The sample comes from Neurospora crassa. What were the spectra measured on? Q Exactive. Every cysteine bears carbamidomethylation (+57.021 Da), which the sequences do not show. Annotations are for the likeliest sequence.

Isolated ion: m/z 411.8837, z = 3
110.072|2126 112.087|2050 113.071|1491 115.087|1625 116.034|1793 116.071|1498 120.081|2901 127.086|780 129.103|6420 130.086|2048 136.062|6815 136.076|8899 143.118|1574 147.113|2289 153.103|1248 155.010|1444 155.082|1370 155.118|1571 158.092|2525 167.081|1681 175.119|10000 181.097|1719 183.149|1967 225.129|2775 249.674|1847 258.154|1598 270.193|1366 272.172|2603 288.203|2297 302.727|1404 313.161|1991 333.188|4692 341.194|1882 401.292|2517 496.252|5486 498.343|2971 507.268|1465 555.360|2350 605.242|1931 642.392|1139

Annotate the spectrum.
175.119,y1
288.203,y2
401.292,y3
498.343,y4
249.674,y4(2+)
555.360,y5
642.392,y6
158.092,y1-NH3
270.193,y2-H2O
120.081,b2-H2O(2+)
112.087,imm. R-NH3

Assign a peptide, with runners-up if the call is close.
QKAS[Phospho]PSGPIIR (confident)

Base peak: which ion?
The peak at m/z 175.119 is the ion y1, which here means the last residue (R), charge 1+.

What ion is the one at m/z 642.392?
m/z 642.392: y6, the last 6 residues (SGPIIR), charge 1+.